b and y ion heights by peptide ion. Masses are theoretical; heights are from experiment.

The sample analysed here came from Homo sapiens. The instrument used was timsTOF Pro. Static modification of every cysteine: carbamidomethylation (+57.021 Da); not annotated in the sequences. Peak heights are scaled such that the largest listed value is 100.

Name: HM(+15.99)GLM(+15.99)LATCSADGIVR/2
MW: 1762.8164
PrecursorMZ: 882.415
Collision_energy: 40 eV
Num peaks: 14
274.187 100 y2
285.102 95 b2
342.123 59 b3
387.271 20 y3
444.293 93 y4
455.207 40 b4
602.242 26 b5
786.364 49 b7
877.420 19 y8
887.411 30 b8
1049.504 90 y10
1162.589 38 y11
1320.538 25 b12
1479.729 31 y14

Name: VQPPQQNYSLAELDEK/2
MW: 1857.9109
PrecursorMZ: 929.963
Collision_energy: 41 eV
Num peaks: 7
276.155 100 y2
325.187 82 b3
633.309 28 y5
792.400 82 b7
1067.526 76 y9
1181.568 39 y10
1631.791 49 y14

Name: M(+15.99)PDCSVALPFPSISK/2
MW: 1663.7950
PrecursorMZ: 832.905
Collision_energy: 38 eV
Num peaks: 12
520.153 37 b4
531.314 84 y5
607.185 42 b5
678.382 30 y6
706.253 34 b6
775.435 100 y7
777.291 24 b7
888.519 42 y8
890.375 30 b8
959.556 41 y9
1058.625 31 y10
1145.656 29 y11

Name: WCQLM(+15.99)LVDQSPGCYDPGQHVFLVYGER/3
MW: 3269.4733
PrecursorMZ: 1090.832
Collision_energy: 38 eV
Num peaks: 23
347.117 30 b2
475.176 35 b3
588.260 15 b4
701.367 100 y12^2+
735.295 24 b5
758.881 45 y13^2+
848.379 29 b6
947.448 7 b7
982.536 31 y8
997.465 44 y17^2+
1040.981 16 y18^2+
1062.475 9 b8
1105.010 49 y19^2+
1119.595 19 y9
1162.524 42 y20^2+
1190.533 35 b9
1194.514 16 b20^2+
1212.058 6 y21^2+
1268.600 31 y22^2+
1324.590 7 b22^2+
1342.118 28 y23^2+
1398.660 32 y24^2+
1401.727 16 y12

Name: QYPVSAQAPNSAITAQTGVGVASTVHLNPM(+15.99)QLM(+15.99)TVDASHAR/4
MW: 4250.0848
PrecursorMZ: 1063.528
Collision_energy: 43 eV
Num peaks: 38
292.129 24 b2
389.182 45 b3
470.247 52 y4
488.250 44 b4
541.284 44 y5
575.282 36 b5
646.320 35 b6
656.311 39 y6
744.850 53 y13^2+
755.379 20 y7
774.378 55 b7
801.872 85 y14^2+
845.415 60 b8
856.427 17 y8
926.943 64 y16^2+
942.468 90 b9
1003.463 48 y9
1027.001 77 y18^2+
1056.511 19 b10
1070.517 100 y19^2+
1106.036 24 y20^2+
1116.547 43 y10
1143.543 9 b11
1155.570 8 y21^2+
1184.081 38 y22^2+
1214.580 18 b12
1233.615 36 y23^2+
1262.126 61 y24^2+
1312.650 47 y25^2+
1325.185 47 b27^2+
1327.664 51 b13
1376.679 32 y26^2+
1382.207 31 b28^2+
1428.712 12 b14
1430.733 26 b29^2+
1462.721 32 y28^2+
1499.749 20 b15
1519.263 36 y29^2+

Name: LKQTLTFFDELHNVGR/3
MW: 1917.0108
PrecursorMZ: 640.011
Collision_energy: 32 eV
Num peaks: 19
291.659 67 y5^2+
331.209 25 y3
370.245 64 b3
445.252 41 y4
582.311 100 y5
584.377 40 b5
612.319 18 b10^2+
617.304 60 y10^2+
667.828 42 y11^2+
695.395 32 y6
724.370 34 y12^2+
737.390 54 b12^2+
774.894 39 y13^2+
824.437 21 y7
838.923 35 y14^2+
939.464 16 y8
1086.533 9 y9
1233.601 18 y10
1334.649 30 y11

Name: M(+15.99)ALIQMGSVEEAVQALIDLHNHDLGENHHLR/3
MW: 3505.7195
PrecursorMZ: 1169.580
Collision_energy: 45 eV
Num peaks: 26
219.080 71 b2
332.164 52 b3
425.262 39 y3
445.248 100 b4
562.321 42 y4
573.307 69 b5
676.364 36 y5
704.347 35 b6
761.368 46 b7
848.400 9 b8
910.451 60 y15^2+
947.469 30 b9
1002.512 11 y17^2+
1116.075 52 y19^2+
1140.572 39 b21^2+
1151.594 42 y20^2+
1216.115 43 y21^2+
1266.615 8 b23^2+
1280.636 26 y22^2+
1341.641 26 y11
1373.686 34 y24^2+
1402.197 53 y25^2+
1467.717 44 y26^2+
1478.700 21 y12
1531.747 18 y27^2+
1588.289 17 y28^2+